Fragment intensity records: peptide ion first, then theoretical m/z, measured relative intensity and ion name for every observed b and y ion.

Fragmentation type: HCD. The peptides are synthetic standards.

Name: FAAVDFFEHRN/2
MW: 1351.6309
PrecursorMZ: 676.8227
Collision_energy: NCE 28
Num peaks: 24
219.1128 72 b_2
289.1619 16 y_2
290.1499 100 b_3
351.6695 1 y_5^2+
389.2183 13 b_4
425.2037 10 y_6^2+
426.2208 30 y_3
482.7172 15 y_7^2+
504.2453 14 b_5
532.2514 32 y_8^2+
532.7454 11 b_9^2+
555.2634 22 y_4
567.7700 76 y_9^2+
603.2885 34 y_10^2+
610.7960 16 b_10^2+
651.3137 4 b_6
702.3318 31 y_5
798.3821 1 b_7
849.4002 30 y_6
964.4272 66 y_7
1063.4956 21 y_8
1064.4836 9 b_9
1134.5327 21 y_9
1205.5698 3 y_10

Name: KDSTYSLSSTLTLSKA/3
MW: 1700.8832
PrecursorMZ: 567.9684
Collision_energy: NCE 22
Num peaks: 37
218.1499 15 y_2
244.1292 1 b_2
260.1605 7 y_5^2+
305.1819 28 y_3
316.7025 10 y_6^2+
341.6558 6 b_6^2+
367.2263 6 y_7^2+
398.1978 11 b_7^2+
410.7424 7 y_8^2+
418.2660 29 y_4
432.2089 3 b_4
441.7138 32 b_8^2+
454.2584 7 y_9^2+
485.2298 2 b_9^2+
510.8004 4 y_10^2+
519.3137 100 y_5
535.7537 5 b_10^2+
554.3164 1 y_11^2+
592.2957 5 b_11^2+
595.2722 12 b_5
632.3978 44 y_6
642.8195 12 b_12^2+
682.3043 38 b_6
699.3616 2 b_13^2+
733.4454 20 y_7
742.8776 6 b_14^2+
795.3883 34 b_7
806.9250 3 b_15^2+
820.4775 22 y_8
882.4203 12 b_8
907.5095 24 y_9
969.4524 6 b_9
1020.5936 2 y_10
1070.5000 10 b_10
1183.5841 3 b_11
1284.6318 1 b_12
1484.7479 1 b_14

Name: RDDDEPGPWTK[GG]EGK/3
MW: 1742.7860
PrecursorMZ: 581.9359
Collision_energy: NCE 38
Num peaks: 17
147.1128 6 y_1
204.1343 12 y_2
272.1353 4 b_2
316.1195 2 b_5^2+
333.1768 13 y_3
387.1623 14 b_3
480.2509 13 y_7^2+
502.1892 97 b_4
557.2880 6 y_9^2+
575.3148 22 y_4
631.2318 100 b_5
676.3624 44 y_5
785.3060 67 b_7
862.4418 25 y_6
959.4945 16 y_7
1016.5160 14 y_8
1068.4381 2 b_9